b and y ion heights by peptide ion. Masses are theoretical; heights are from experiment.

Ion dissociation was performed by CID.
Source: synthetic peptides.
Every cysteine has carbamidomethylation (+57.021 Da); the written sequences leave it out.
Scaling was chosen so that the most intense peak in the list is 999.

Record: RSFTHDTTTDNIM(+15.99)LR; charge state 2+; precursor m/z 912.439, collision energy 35
picco 598.285: 545 [y10 2+]
picco 662.365: 545 [y5]
picco 744.342: 999 [b6]
picco 1080.535: 636 [y9]
picco 1162.512: 999 [b10]

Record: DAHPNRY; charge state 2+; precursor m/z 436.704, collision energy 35
picco 275.143: 10 [y4 2+]
picco 324.130: 350 [b3]
picco 343.672: 619 [y5 2+]
picco 346.167: 40 [b6 2+]
picco 379.191: 200 [y6 2+]
picco 421.183: 10 [b4]
picco 452.225: 20 [y3]
picco 549.278: 999 [y4]
picco 686.337: 20 [y5]

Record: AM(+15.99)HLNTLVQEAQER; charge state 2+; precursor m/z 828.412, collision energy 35
picco 356.139: 102 [b3]
picco 432.220: 85 [y3]
picco 469.223: 102 [b4]
picco 503.257: 186 [y4]
picco 583.266: 85 [b5]
picco 632.300: 152 [y5]
picco 684.313: 85 [b6]
picco 719.376: 999 [y12 2+]
picco 741.356: 17 [b13 2+]
picco 760.358: 457 [y6]
picco 792.894: 51 [y13 2+]
picco 797.397: 237 [b7]
picco 859.427: 390 [y7]
picco 896.466: 237 [b8]
picco 972.511: 220 [y8]
picco 1024.524: 102 [b9]
picco 1073.559: 254 [y9]
picco 1153.567: 119 [b10]
picco 1187.601: 677 [y10]
picco 1224.604: 68 [b11]
picco 1300.686: 220 [y11]
picco 1352.663: 51 [b12]
picco 1437.745: 34 [y12]
picco 1481.705: 51 [b13]

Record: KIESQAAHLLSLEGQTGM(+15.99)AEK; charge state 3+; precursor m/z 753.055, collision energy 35
picco 347.193: 50 [y3]
picco 371.229: 10 [b3]
picco 390.681: 10 [y7 2+]
picco 419.192: 40 [y8 2+]
picco 433.230: 260 [b8 2+]
picco 458.261: 20 [b4]
picco 483.713: 20 [y9 2+]
picco 489.772: 330 [b9 2+]
picco 494.228: 50 [y4]
picco 540.255: 20 [y10 2+]
picco 546.314: 370 [b10 2+]
picco 551.249: 150 [y5]
picco 583.772: 40 [y11 2+]
picco 586.320: 30 [b5]
picco 589.830: 190 [b11 2+]
picco 640.314: 60 [y12 2+]
picco 646.372: 350 [b12 2+]
picco 652.297: 190 [y6]
picco 657.357: 60 [b6]
picco 696.856: 80 [y13 2+]
picco 710.893: 999 [b13 2+]
picco 728.394: 130 [b7]
picco 739.404: 230 [b14 2+]
picco 765.385: 20 [y14 2+]
picco 780.356: 110 [y7]
picco 800.904: 40 [y15 2+]
picco 803.433: 270 [b15 2+]
picco 836.422: 20 [y16 2+]
picco 837.377: 569 [y8]
picco 853.957: 160 [b16 2+]
picco 865.453: 120 [b8]
picco 882.468: 80 [b17 2+]
picco 900.451: 130 [y17 2+]
picco 943.967: 60 [y18 2+]
picco 955.986: 130 [b18 2+]
picco 966.420: 390 [y9]
picco 978.537: 40 [b9]
picco 991.504: 70 [b19 2+]
picco 1008.489: 150 [y19 2+]
picco 1056.026: 519 [b20 2+]
picco 1065.031: 330 [y20 2+]
picco 1079.504: 140 [y10]
picco 1091.621: 70 [b10]
picco 1166.536: 260 [y11]
picco 1178.653: 10 [b11]
picco 1279.620: 120 [y12]
picco 1392.704: 20 [y13]

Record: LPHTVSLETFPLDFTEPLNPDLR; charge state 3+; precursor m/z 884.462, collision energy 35
picco 288.203: 90 [y2]
picco 412.735: 90 [y7 2+]
picco 477.256: 20 [y8 2+]
picco 500.283: 220 [y4]
picco 527.780: 20 [y9 2+]
picco 548.319: 20 [b5]
picco 601.314: 20 [y10 2+]
picco 611.827: 20 [b11 2+]
picco 614.326: 100 [y5]
picco 658.828: 20 [y11 2+]
picco 668.369: 30 [b12 2+]
picco 725.882: 60 [b13 2+]
picco 727.410: 20 [y6]
picco 748.435: 20 [b7]
picco 763.896: 280 [y13 2+]
picco 799.417: 100 [b14 2+]
picco 824.462: 999 [y7]
picco 837.430: 40 [y14 2+]
picco 849.940: 90 [b15 2+]
picco 914.462: 390 [b16 2+]
picco 952.475: 30 [y16 2+]
picco 953.505: 210 [y8]
picco 962.988: 30 [b17 2+]
picco 978.525: 60 [b9]
picco 1009.017: 10 [y17 2+]
picco 1019.530: 100 [b18 2+]
picco 1052.533: 20 [y18 2+]
picco 1054.553: 200 [y9]
picco 1076.552: 360 [b19 2+]
picco 1125.078: 20 [b20 2+]
picco 1125.594: 220 [b10]
picco 1182.592: 70 [b21 2+]
picco 1201.621: 70 [y10]
picco 1222.647: 10 [b11]
picco 1239.134: 30 [b22 2+]
picco 1316.648: 30 [y11]
picco 1335.731: 20 [b12]
picco 1450.758: 20 [b13]
picco 1526.785: 30 [y13]
picco 1597.826: 20 [b14]
picco 1827.916: 40 [b16]

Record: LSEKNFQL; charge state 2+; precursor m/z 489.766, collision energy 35
picco 201.123: 110 [b2]
picco 260.160: 60 [y2]
picco 330.166: 40 [b3]
picco 360.190: 50 [b6 2+]
picco 389.708: 70 [y6 2+]
picco 407.229: 100 [y3]
picco 424.219: 999 [b7 2+]
picco 433.224: 280 [y7 2+]
picco 458.261: 60 [b4]
picco 521.272: 30 [y4]
picco 572.304: 20 [b5]
picco 649.367: 50 [y5]
picco 719.372: 90 [b6]
picco 778.409: 210 [y6]
picco 847.431: 200 [b7]
picco 865.441: 60 [y7]

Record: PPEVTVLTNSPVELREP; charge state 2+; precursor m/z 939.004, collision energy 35
picco 324.155: 80 [b3]
picco 401.214: 100 [y3]
picco 423.224: 160 [b4]
picco 463.751: 10 [y8 2+]
picco 514.298: 180 [y4]
picco 524.271: 50 [b5]
picco 571.296: 30 [y10 2+]
picco 623.340: 120 [b6]
picco 643.341: 90 [y5]
picco 677.372: 40 [y12 2+]
picco 736.424: 90 [b7]
picco 742.409: 80 [y6]
picco 777.430: 40 [y14 2+]
picco 816.951: 130 [b15 2+]
picco 837.472: 120 [b8]
picco 839.462: 260 [y7]
picco 841.952: 90 [y15 2+]
picco 881.473: 999 [b16 2+]
picco 890.478: 290 [y16 2+]
picco 926.494: 130 [y8]
picco 951.515: 20 [b9]
picco 1040.537: 130 [y9]
picco 1135.599: 10 [b11]
picco 1141.585: 330 [y10]
picco 1234.668: 20 [b12]
picco 1254.669: 290 [y11]
picco 1353.737: 100 [y12]
picco 1363.710: 60 [b13]
picco 1454.785: 70 [y13]
picco 1476.794: 60 [b14]
picco 1553.853: 20 [y14]
picco 1682.896: 50 [y15]
picco 1779.949: 10 [y16]

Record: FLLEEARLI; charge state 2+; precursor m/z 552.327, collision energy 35
picco 245.186: 80 [y2]
picco 261.160: 529 [b2]
picco 365.708: 10 [y6 2+]
picco 374.244: 280 [b3]
picco 401.287: 110 [y3]
picco 422.250: 250 [y7 2+]
picco 430.237: 270 [b7 2+]
picco 472.324: 460 [y4]
picco 478.792: 180 [y8 2+]
picco 486.779: 360 [b8 2+]
picco 503.286: 160 [b4]
picco 601.367: 380 [y5]
picco 632.329: 100 [b5]
picco 703.366: 90 [b6]
picco 730.409: 410 [y6]
picco 843.493: 999 [y7]
picco 859.467: 350 [b7]
picco 956.578: 100 [y8]
picco 972.551: 110 [b8]

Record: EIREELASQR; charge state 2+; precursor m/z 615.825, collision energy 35
picco 390.210: 30 [y3]
picco 399.235: 20 [b3]
picco 461.247: 50 [y4]
picco 494.762: 30 [y8 2+]
picco 528.278: 30 [b4]
picco 551.304: 999 [y9 2+]
picco 574.331: 110 [y5]
picco 657.320: 60 [b5]
picco 703.373: 50 [y6]
picco 770.404: 30 [b6]
picco 832.416: 80 [y7]
picco 841.441: 50 [b7]
picco 928.473: 30 [b8]
picco 1056.532: 50 [b9]

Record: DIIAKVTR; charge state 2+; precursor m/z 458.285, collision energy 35
picco 175.119: 80 [y1]
picco 229.118: 300 [b2]
picco 252.169: 70 [y4 2+]
picco 276.167: 80 [y2]
picco 287.687: 180 [y5 2+]
picco 342.202: 190 [b3]
picco 344.229: 999 [y6 2+]
picco 375.235: 330 [y3]
picco 400.771: 430 [y7 2+]
picco 413.239: 90 [b4]
picco 503.330: 430 [y4]
picco 541.334: 10 [b5]
picco 574.367: 869 [y5]
picco 640.403: 20 [b6]
picco 687.451: 450 [y6]
picco 741.451: 40 [b7]

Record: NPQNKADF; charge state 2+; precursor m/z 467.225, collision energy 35
picco 166.086: 210 [y1]
picco 212.103: 40 [b2]
picco 281.113: 150 [y2]
picco 340.162: 70 [b3]
picco 352.150: 20 [y3]
picco 361.677: 140 [y6 2+]
picco 384.685: 350 [b7 2+]
picco 410.203: 999 [y7 2+]
picco 454.204: 30 [b4]
picco 480.245: 30 [y4]
picco 582.299: 30 [b5]
picco 594.288: 170 [y5]
picco 653.337: 120 [b6]
picco 722.347: 90 [y6]
picco 768.363: 180 [b7]

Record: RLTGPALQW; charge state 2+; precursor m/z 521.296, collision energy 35
picco 205.097: 360 [y1]
picco 270.192: 60 [b2]
picco 298.679: 20 [b6 2+]
picco 333.156: 240 [y2]
picco 355.221: 220 [b7 2+]
picco 371.240: 70 [b3]
picco 419.251: 150 [b8 2+]
picco 428.262: 90 [b4]
picco 446.240: 60 [y3]
picco 596.352: 220 [b6]
picco 614.330: 30 [y5]
picco 671.351: 60 [y6]
picco 709.436: 500 [b7]
picco 772.399: 40 [y7]
picco 837.494: 999 [b8]

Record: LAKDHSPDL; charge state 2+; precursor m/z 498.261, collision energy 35
picco 185.128: 67 [b2]
picco 247.129: 33 [y2]
picco 284.640: 33 [y5 2+]
picco 313.223: 50 [b3]
picco 326.674: 67 [b6 2+]
picco 344.182: 216 [y3]
picco 375.201: 100 [b7 2+]
picco 406.201: 366 [y7 2+]
picco 428.250: 117 [b4]
picco 431.214: 183 [y4]
picco 432.714: 999 [b8 2+]
picco 441.719: 816 [y8 2+]
picco 565.309: 200 [b5]
picco 568.273: 33 [y5]
picco 652.341: 233 [b6]
picco 683.299: 67 [y6]
picco 749.394: 33 [b7]
picco 811.394: 166 [y7]
picco 864.421: 50 [b8]